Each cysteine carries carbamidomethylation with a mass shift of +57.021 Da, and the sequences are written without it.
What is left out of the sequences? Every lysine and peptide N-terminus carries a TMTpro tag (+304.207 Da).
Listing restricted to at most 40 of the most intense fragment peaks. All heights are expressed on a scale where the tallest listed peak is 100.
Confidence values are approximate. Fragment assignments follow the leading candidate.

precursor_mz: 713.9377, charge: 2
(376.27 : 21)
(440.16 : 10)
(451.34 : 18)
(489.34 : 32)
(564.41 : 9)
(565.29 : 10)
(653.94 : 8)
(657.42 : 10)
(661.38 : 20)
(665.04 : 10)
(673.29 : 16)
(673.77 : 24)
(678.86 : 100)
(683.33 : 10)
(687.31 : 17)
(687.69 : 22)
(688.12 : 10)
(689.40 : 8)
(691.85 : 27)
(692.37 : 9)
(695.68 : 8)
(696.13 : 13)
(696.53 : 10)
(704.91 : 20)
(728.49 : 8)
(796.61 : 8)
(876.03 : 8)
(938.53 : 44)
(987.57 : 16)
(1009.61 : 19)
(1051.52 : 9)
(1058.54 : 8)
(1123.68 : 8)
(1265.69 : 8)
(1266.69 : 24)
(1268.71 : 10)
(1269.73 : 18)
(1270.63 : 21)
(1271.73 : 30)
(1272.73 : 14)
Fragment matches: y4 at 440.16 | y8 at 796.61 | y10 at 938.53 | y11 at 1009.61 | b2 at 489.34 | b8 at 987.57 | p-18^2 at 704.91
Match: LAAAATALPPAR, probability 85%
Modifications: only the fixed ones; Calculated mass: 1425.8628 Da; Error: -1.4 ppm; Intensity explained: 22%; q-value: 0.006; Organism: Streptomyces formicae; Precursor neutral mass: 1425.861 Da

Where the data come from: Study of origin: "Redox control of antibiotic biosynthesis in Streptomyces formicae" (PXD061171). Sample organism: Streptomyces formicae. Recorded for this sample: material: whole-cell biomass; medium: SFM agar; time: 5 days growth. The proteins underwent trypsin digestion. Instrument: Orbitrap Eclipse; fragmentation: CID. Fragment m/z values are accurate only to about 0.5.